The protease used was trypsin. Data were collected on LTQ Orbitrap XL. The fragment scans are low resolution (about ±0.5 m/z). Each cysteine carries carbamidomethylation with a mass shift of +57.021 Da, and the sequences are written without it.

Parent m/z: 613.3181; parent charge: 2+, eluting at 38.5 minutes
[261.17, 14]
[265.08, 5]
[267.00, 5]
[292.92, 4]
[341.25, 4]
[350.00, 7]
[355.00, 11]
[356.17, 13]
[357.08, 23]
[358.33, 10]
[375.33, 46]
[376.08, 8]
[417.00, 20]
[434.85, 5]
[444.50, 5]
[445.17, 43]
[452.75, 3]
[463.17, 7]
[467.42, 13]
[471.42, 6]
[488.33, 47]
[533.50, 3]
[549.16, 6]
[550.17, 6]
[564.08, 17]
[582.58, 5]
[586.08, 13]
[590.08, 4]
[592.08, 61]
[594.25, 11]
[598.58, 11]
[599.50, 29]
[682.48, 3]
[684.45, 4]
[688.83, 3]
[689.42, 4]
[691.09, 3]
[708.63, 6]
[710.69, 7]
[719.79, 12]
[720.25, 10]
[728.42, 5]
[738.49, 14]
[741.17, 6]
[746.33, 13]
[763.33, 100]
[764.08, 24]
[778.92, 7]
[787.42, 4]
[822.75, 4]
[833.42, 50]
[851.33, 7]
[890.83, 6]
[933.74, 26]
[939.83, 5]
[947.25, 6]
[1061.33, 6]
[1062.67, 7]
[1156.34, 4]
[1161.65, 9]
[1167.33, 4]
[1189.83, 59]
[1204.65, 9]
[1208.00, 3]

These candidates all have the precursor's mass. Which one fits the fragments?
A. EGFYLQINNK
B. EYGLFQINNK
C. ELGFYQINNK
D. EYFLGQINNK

B
Matches (b and y ions) = 6 for A, 12 for B, 7 for C and 9 for D.

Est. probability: 0.99
Annotated peaks:
mz,ion
261.17,y2
375.33,y3
488.33,y4
763.33,y6
933.74,y8
467.42,y8(2+)
463.17,b4
738.49,b6
851.33,b7
358.33,y3-17
471.42,y4-17
599.50,y5-17
746.33,y6-17
445.17,b4-18
720.25,b6-18
833.42,b7-18
1062.67,b9-17
265.08,a2